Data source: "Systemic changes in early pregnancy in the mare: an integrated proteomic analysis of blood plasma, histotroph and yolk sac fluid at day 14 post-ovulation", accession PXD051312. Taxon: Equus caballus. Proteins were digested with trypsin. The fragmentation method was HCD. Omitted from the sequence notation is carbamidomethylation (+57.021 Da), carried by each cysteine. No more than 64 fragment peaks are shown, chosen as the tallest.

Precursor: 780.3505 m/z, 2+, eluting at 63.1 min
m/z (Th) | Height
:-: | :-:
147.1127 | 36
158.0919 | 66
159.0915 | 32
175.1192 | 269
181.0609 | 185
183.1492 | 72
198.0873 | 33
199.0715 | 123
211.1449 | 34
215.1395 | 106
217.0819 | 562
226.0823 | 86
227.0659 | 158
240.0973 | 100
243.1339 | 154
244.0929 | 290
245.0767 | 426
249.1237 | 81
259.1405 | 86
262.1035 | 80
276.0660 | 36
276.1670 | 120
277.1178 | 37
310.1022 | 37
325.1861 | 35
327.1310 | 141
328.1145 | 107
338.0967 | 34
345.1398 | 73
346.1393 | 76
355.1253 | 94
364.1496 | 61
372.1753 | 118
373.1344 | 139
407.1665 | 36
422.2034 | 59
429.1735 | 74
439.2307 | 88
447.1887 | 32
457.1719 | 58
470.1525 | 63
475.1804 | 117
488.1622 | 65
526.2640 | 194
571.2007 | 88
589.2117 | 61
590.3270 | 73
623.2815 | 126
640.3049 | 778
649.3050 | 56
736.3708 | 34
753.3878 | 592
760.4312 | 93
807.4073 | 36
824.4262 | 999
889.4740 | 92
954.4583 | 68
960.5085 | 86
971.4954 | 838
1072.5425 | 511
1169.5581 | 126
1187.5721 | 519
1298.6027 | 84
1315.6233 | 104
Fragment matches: y1+ +R at 175.1192, y2+ +T at 276.1670, y3+ +Y at 439.2307, y4+ +S at 526.2640, y5+ +N at 640.3049, y6+ +I at 753.3878, y7+ +A at 824.4262, y8+ +F at 971.4954, y9+ +T at 1072.5425, y10+ +D at 1187.5721, y11+ +Q at 1315.6233, b2+ +DE at 245.0767, b3+ +Q at 373.1344, b4+ +D at 488.1622, b5+ +T at 589.2117, y1-NH3+ at 158.0919, y2-NH3+ at 259.1405, y3-NH3+ at 422.2034, y5-NH3+ at 623.2815, y7-NH3+ at 807.4073, y10-H2O+ at 1169.5581, y11-NH3+ at 1298.6027, b2-H2O+ at 227.0659, b3-H2O+ at 355.1253, b4-H2O+ at 470.1525, b5-H2O+ at 571.2007, a2+ at 217.0819, a3+ at 345.1398, internal QD at 244.0929, internal TF at 249.1237, internal DTF-H2O at 346.1393, internal DTF at 364.1496
Leading candidate: DEQDTFAINSYTR
Estimated confidence: firm
Mods: none | Formula: C66H98N18O26 | Error: -2.3 ppm | Intensity explained: 76% | Protein match: Acetyl-CoA acetyltransferase, mitochondrial (ACAT1, F7CE45) | Residues: 209-221